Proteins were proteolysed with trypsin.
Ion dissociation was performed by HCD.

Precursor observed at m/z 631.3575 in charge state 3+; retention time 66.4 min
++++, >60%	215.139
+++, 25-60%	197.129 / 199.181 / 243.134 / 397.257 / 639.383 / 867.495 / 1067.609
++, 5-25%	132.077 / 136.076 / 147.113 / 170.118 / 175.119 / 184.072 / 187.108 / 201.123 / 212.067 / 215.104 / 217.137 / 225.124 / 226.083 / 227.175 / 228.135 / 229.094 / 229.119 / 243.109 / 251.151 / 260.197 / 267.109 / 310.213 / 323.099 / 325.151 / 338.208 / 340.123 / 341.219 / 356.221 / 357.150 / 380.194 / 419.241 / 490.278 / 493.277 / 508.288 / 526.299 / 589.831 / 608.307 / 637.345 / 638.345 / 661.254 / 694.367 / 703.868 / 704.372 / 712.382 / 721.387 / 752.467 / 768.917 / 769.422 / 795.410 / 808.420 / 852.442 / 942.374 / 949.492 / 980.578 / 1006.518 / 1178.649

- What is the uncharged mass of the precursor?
  The calculation (m/z − 1.00728) × 3 returns 1891.051 Da.

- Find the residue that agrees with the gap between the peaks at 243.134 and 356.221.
  Measured gap 113.087 versus residue mass 113.084: a match to leucine or isoleucine (L/I).

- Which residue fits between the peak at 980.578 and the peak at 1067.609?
  The gap is 87.031, which matches serine (S), residue mass 87.032.

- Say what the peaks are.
  147.113 = y1, 260.197 = y2, 397.257 = y3, 526.299 = y4, 639.383 = y5, 752.467 = y6, 867.495 = y7, 980.578 = y8, 1067.609 = y9, 712.382 = y12^2, 768.917 = y13^2, 243.134 = b2, 356.221 = b3, 508.288 = y4-18, 1178.649 = y10-17, 589.831 = y10-17^2, 703.868 = y12-17^2, 225.124 = b2-18, 338.208 = b3-18, 808.420 = b7-17, 215.139 = a2, 199.181 = internal-II-28, 201.123 = internal-SI, 227.175 = internal-II, 228.135 = internal-LN, 229.094 = internal-NN, 229.119 = internal-ID, 243.109 = internal-NQ, 251.151 = internal-HL, 267.109 = internal-EH, 341.219 = internal-ILN, 357.150 = internal-NNQ, 380.194 = internal-LEH, 493.277 = internal-ILEH, 704.372 = y12-17^2 iso1, 769.422 = y13^2 iso1

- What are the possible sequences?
  1. EIILNNQSIDILEHLK (confidence 99%)

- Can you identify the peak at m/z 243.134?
  m/z 243.134 is assigned as b2, that is, the first 2 residues (EI), charge 1+.